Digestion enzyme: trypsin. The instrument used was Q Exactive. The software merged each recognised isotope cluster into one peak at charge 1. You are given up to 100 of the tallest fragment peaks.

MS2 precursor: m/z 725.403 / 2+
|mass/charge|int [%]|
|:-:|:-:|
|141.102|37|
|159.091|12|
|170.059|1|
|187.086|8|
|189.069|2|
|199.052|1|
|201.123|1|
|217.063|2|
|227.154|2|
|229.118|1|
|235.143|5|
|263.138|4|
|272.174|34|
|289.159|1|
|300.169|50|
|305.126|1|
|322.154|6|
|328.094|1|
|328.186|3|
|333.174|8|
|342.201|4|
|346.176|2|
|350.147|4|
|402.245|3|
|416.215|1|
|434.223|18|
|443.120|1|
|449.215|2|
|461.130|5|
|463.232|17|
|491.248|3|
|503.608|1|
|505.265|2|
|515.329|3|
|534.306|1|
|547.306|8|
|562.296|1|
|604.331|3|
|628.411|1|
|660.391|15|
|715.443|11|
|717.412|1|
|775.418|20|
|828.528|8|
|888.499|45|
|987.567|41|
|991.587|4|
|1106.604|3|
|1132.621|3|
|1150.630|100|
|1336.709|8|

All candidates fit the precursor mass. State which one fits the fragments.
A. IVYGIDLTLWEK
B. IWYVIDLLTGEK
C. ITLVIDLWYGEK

Answer: B (IWYVIDLLTGEK). The matched b and y ions number 1 for A, 12 for B and 2 for C.

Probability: 99%
Explained peaks:
* 333.174 = y3
* 434.223 = y4
* 547.306 = y5
* 660.391 = y6
* 775.418 = y7
* 888.499 = y8
* 987.567 = y9
* 1150.630 = y10
* 1336.709 = y11
* 300.169 = b2
* 463.232 = b3
* 562.296 = b4
* 416.215 = y4-H2O
* 1132.621 = y10-H2O
* 272.174 = a2
* 534.306 = a4
* 201.123 = int ID-CO
* 229.118 = int ID
* 235.143 = int YV-CO
* 263.138 = int YV
* 322.154 = int WY-CO
* 328.186 = int VID
* 342.201 = int IDL
* 350.147 = int WY
* 449.215 = int WYV
* 491.248 = int YVID
* 159.091 = immonium W